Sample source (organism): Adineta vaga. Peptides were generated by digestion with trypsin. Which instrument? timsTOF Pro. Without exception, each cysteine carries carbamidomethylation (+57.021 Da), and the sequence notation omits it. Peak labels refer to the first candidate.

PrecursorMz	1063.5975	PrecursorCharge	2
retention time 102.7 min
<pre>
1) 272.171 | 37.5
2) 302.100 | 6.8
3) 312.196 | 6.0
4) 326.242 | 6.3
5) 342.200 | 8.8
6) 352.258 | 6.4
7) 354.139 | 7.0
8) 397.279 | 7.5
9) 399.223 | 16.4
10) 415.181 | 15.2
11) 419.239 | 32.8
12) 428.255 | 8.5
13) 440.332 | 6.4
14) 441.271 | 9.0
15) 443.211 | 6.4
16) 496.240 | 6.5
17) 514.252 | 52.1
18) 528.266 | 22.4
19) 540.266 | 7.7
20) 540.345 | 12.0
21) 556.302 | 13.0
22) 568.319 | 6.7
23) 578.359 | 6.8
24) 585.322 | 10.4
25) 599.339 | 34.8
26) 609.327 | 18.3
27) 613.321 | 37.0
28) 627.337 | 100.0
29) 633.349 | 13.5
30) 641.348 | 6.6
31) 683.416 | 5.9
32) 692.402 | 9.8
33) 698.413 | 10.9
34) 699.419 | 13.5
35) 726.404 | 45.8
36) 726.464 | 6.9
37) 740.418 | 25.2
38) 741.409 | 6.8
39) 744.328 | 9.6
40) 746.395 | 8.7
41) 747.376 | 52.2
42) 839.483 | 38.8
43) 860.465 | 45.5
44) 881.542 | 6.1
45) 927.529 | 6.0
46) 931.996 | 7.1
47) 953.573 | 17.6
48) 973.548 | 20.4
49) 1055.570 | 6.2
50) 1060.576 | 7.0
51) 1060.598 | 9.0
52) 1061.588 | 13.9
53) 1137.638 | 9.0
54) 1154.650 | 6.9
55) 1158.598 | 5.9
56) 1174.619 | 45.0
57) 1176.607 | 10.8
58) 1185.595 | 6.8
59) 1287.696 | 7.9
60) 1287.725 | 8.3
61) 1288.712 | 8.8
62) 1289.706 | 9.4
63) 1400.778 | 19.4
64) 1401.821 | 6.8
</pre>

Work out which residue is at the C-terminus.
Arginine (R).

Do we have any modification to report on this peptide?
None.

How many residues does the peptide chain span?
19 amino acid residues.

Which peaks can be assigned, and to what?
y2 +PR	272.171
y3 +F	419.239
y6 +NDV	747.376
y7 +L	860.465
y8 +L	973.548
y9 +S	1060.576
y10 +N	1174.619
y11 +L	1287.696
y12 +L	1400.778
b4	399.223
b5 +D	514.252
b6 +L	627.337
b7 +V	726.404
b8 +L	839.483
b5-18	496.240
b6-18	609.327
a6	599.339
int. LVL	326.242
int. ADDL	415.181
int. DLVL	441.271
int. DDLV	443.211

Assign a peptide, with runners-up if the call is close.
LVADDLVLLNSLLNDVFPR
Confidence: almost certain, 99%

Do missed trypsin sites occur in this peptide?
No, none.

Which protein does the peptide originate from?
Dynein heavy chain, cytoplasmic (EDS130_LOCUS21755, A0A814RNX3, Adineta ricciae), residues 2178 to 2196; number of other genes with the same peptide: 2.

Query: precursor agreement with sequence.
Calculated m/z: 1063.5964; error: +1.0 ppm.